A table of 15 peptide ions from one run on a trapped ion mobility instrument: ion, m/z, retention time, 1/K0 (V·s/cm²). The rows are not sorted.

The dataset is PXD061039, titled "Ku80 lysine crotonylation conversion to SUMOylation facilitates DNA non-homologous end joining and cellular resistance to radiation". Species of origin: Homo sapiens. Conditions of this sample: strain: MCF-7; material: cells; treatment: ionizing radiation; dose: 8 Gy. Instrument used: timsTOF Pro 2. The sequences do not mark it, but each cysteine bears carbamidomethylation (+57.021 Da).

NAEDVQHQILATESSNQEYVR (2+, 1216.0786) RT 34.7 min; 1/K0 = 1.280
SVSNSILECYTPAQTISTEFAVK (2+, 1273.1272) RT 70.8 min; 1/K0 = 1.326
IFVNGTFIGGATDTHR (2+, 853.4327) RT 35.7 min; 1/K0 = 1.157
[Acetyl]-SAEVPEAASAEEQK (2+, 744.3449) RT 22.0 min; 1/K0 = 1.014
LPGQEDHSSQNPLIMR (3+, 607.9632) RT 24.3 min; 1/K0 = 0.837
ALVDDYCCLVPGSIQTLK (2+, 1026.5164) RT 65.2 min; 1/K0 = 1.204
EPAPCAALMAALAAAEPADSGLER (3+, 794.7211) RT 79.8 min; 1/K0 = 1.099
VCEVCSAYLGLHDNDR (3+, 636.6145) RT 26.9 min; 1/K0 = 0.934
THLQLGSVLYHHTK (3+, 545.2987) RT 14.4 min; 1/K0 = 0.868
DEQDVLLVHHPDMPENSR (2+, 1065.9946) RT 28.6 min; 1/K0 = 1.198
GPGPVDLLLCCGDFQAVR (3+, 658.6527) RT 72.7 min; 1/K0 = 0.891
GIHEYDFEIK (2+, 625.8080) RT 26.8 min; 1/K0 = 0.982
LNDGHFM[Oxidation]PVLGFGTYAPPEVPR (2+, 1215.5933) RT 60.7 min; 1/K0 = 1.285
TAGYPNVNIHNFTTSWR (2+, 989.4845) RT 46.7 min; 1/K0 = 1.161
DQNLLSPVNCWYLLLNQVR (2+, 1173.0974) RT 87.8 min; 1/K0 = 1.271